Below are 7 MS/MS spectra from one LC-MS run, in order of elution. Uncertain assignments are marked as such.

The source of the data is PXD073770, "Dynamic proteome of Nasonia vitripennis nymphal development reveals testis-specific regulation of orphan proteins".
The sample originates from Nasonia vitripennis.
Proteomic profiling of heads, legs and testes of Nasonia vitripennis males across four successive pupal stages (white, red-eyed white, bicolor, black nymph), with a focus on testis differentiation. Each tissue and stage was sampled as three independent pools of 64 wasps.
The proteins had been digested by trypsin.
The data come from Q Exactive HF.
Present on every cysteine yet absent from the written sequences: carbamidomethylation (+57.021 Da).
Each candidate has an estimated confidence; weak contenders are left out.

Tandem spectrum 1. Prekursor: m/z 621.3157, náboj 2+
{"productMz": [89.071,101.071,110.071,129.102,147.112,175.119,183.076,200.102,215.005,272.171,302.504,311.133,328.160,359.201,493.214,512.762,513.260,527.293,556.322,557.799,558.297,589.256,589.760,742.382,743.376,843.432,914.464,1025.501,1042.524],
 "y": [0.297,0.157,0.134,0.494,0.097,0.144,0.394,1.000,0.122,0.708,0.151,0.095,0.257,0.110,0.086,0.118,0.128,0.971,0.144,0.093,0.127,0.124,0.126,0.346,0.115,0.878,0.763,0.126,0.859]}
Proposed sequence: AQQATSQPASPR
Assignment confidence: high, 99%
Alternatives: none in contention
PTMs: none
Calculated mass: 1240.6160 Da
Cleavages seen: 8 of 11
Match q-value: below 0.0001
Fragment assignments:
101.07  imm Q
175.12  y1
183.08  b2-NH3
200.10  b2
272.17  y2
311.13  b3-NH3
328.16  b3
359.20  y3
512.76  y10-H2O²⁺
513.26  y10-H2O²⁺ M+1
527.29  y5
742.38  y7
843.43  y8
914.46  y9
1025.50  y10-NH3
1042.52  y10

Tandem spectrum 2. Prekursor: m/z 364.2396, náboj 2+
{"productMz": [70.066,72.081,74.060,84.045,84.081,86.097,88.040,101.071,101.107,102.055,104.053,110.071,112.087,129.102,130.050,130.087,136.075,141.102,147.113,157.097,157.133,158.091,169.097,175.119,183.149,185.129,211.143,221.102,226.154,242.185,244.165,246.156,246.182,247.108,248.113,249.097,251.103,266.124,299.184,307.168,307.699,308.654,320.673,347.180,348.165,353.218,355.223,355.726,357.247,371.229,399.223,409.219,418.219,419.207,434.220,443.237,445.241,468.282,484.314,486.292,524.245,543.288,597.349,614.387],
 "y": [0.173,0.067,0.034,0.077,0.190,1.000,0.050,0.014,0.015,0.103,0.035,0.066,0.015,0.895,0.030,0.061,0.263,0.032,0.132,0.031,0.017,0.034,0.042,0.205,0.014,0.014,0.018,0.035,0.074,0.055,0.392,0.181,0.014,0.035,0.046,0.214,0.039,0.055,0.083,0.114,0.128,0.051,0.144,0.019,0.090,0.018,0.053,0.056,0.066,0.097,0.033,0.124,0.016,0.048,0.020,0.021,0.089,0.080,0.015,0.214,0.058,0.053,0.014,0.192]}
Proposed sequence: SLGLIPK
Assignment confidence: medium, 80%
Alternatives: none in contention
Fragment assignments:
70.07  imm P
84.08  imm K-NH3
86.10  imm L/I
101.11  imm K
129.10  y1-H2O
130.09  y1-NH3
147.11  y1
226.15  y2-H2O
244.17  y2
353.22  b4-H2O
355.73  parent-NH3²⁺
357.25  y3
371.23  b4
484.31  b5

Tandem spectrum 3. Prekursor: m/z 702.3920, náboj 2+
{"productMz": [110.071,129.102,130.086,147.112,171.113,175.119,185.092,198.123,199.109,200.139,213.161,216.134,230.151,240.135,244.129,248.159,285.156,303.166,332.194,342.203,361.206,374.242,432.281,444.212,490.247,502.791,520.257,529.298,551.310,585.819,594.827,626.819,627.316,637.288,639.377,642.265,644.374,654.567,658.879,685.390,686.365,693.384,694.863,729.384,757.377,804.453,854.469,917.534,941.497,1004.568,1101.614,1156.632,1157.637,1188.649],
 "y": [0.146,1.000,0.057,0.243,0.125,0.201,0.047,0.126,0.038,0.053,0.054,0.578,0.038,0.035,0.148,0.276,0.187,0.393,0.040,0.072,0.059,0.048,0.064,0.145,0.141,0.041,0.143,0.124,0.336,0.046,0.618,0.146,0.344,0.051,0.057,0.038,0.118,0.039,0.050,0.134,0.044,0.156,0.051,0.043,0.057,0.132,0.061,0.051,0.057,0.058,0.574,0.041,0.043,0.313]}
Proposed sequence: SKSPSIEKDAITK
Assignment confidence: high, 99%
Alternatives: none in contention
PTMs: none
Calculated mass: 1402.7668 Da
Cleavages seen: 10 of 12
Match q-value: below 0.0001
Fragment assignments:
129.10  y1-H2O
130.09  y1-NH3
147.11  y1
185.09  int. SP
198.12  b2-H2O
199.11  b2-NH3
216.13  b2
230.15  y2-H2O
244.13  int. KD
248.16  y2
285.16  b3-H2O
303.17  b3
432.28  y4
444.21  int. EKDA
502.79  y9²⁺
529.30  y5-H2O
551.31  y10²⁺
585.82  y11-H2O²⁺
594.83  y11²⁺
658.88  y12²⁺
693.38  parent-H2O²⁺
729.38  b7
804.45  y7
917.53  y8
1004.57  y9
1101.61  y10
1156.63  b11
1157.64  b11 M+1
1188.65  y11

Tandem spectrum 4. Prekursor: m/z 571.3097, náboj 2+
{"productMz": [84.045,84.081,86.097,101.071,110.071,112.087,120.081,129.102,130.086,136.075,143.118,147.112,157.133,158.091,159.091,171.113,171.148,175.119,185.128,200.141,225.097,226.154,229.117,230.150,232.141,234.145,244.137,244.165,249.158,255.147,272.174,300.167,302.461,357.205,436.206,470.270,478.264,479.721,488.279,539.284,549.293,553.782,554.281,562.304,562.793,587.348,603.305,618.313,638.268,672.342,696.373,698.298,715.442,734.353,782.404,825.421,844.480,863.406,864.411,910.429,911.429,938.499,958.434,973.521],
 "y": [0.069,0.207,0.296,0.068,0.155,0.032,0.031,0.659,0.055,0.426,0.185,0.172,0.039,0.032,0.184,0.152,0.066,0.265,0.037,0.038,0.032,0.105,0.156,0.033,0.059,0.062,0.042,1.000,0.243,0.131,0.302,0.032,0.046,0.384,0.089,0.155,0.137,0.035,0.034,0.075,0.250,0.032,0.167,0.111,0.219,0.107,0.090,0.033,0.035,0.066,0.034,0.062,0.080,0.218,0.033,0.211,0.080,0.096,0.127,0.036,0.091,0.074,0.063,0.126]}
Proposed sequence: WLESRPTPR
Assignment confidence: high, 98%
Alternatives: none in contention
PTMs: none
Calculated mass: 1140.6040 Da
Cleavages seen: 6 of 8
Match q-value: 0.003
Fragment assignments:
84.05  imm E-H2O
86.10  imm L/I
112.09  imm R-NH3
158.09  y1-NH3
159.09  imm W
175.12  y1
255.15  y2-NH3
272.17  y2
300.17  b2
357.21  y6²⁺
470.27  y4
478.26  y8²⁺
562.30  parent-H2O²⁺
562.79  parent-NH3²⁺
672.34  b5
696.37  y6-NH3
825.42  y7-NH3
938.50  y8-NH3

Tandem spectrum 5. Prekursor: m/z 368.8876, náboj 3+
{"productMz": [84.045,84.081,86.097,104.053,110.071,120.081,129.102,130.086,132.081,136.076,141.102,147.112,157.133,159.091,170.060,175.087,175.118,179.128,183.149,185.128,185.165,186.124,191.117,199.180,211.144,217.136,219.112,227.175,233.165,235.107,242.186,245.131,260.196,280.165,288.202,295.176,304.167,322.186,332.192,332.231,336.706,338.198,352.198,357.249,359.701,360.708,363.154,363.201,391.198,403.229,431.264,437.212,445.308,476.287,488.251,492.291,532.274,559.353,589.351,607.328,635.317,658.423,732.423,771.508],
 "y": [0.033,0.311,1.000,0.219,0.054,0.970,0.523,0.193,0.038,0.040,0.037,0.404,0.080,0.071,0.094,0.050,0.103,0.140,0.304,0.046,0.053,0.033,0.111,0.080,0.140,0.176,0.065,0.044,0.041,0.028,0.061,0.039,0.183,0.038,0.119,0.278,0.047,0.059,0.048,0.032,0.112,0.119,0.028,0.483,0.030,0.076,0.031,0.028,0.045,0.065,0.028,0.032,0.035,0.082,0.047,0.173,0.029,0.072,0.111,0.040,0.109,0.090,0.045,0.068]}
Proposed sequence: MLKDFIPLK
Assignment confidence: high, 99%
Alternatives: none in contention
PTMs: none
Calculated mass: 1103.6413 Da
Cleavages seen: 7 of 8
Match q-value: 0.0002
Fragment assignments:
84.08  imm K-NH3
86.10  imm L/I
104.05  imm M
120.08  imm F
129.10  y1-H2O
130.09  y1-NH3
147.11  y1
179.13  y3²⁺
183.15  int. IP-CO
211.14  int. IP
217.14  a2
242.19  y2-H2O
245.13  b2
260.20  y2
357.25  y3
391.20  int. KDF
488.25  b4
607.33  a5
635.32  b5
732.42  y6

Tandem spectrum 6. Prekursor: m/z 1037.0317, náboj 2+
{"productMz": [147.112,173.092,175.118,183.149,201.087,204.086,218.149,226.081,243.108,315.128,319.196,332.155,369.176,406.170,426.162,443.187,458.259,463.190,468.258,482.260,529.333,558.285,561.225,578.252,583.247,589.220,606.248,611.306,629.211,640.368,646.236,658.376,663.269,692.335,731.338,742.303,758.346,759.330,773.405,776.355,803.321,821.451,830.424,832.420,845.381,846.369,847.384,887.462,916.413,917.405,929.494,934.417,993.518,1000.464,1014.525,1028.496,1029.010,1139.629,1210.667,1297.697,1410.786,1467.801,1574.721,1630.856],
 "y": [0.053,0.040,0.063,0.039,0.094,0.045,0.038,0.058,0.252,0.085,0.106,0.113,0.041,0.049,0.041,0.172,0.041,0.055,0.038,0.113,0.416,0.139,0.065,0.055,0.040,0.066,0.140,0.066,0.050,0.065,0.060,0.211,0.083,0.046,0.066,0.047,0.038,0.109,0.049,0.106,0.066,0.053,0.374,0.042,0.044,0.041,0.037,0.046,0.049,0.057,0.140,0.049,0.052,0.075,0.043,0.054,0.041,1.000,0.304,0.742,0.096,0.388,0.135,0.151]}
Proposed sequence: AENQYGISAPLVGDEPITAK
Assignment confidence: high, 99%
Alternatives: none in contention
PTMs: none
Calculated mass: 2072.0426 Da
Cleavages seen: 16 of 19
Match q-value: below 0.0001
Fragment assignments:
147.11  y1
173.09  a2
201.09  b2
218.15  y2
243.11  int. NQ
315.13  b3
319.20  y3
406.17  int. NQY
426.16  b4-NH3
443.19  b4
463.19  int. NQYG
482.26  int. PLVGD
529.33  y5
578.25  a5
589.22  b5-NH3
606.25  b5
611.31  int. PLVGDE
640.37  y6-H2O
658.38  y6
663.27  b6
758.35  b7-H2O
759.33  b7-NH3
773.41  y7
776.36  b7
830.42  y8
845.38  b8-H2O
846.37  b8-NH3
916.41  b9-H2O
917.41  b9-NH3
929.49  y9
934.42  b9
1139.63  y11
1210.67  y12
1297.70  y13
1410.79  y14
1467.80  y15
1630.86  y16

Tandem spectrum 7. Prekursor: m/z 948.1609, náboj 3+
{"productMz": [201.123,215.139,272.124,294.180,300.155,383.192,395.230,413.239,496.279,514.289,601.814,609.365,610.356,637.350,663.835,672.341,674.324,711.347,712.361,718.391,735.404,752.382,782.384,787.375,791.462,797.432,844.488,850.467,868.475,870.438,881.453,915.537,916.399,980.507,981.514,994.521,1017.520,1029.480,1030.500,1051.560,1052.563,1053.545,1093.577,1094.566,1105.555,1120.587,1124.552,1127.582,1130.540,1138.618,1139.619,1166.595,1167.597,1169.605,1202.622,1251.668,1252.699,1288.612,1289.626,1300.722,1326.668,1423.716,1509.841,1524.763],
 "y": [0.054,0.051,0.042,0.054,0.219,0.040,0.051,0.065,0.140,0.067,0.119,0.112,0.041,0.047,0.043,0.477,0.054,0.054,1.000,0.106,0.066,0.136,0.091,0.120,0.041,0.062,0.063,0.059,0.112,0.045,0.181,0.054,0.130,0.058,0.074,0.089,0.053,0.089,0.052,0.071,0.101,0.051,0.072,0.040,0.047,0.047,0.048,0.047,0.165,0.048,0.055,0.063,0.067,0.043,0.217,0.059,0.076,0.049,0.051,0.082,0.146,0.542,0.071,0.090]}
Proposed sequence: DAILTITSAMSTLTPPVTLEDPANQSR
Assignment confidence: fairly high, 90%
Alternatives: none in contention
PTMs: none
Calculated mass: 2841.4430 Da
Cleavages seen: 10 of 26
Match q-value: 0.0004
Fragment assignments:
201.12  int. VT
215.14  int. LT
294.18  int. PPV
300.16  b3
395.23  b4-H2O
413.24  b4
496.28  b5-H2O
514.29  b5
609.37  b6-H2O
637.35  int. PPVTLE
663.84  y12²⁺
672.34  y6
712.36  y13²⁺
787.38  y7
797.43  b8-H2O
868.48  b9-H2O
1017.52  b10
1130.54  y10
1326.67  y12
1423.72  y13
1524.76  y14
Apparently also in the isolation window: FKELQFFTGESMDIDGLVALMEYR, charge 3, m/z 947.13; its peaks: y5 711.35, y6 782.38, y7 881.45, y9 1051.56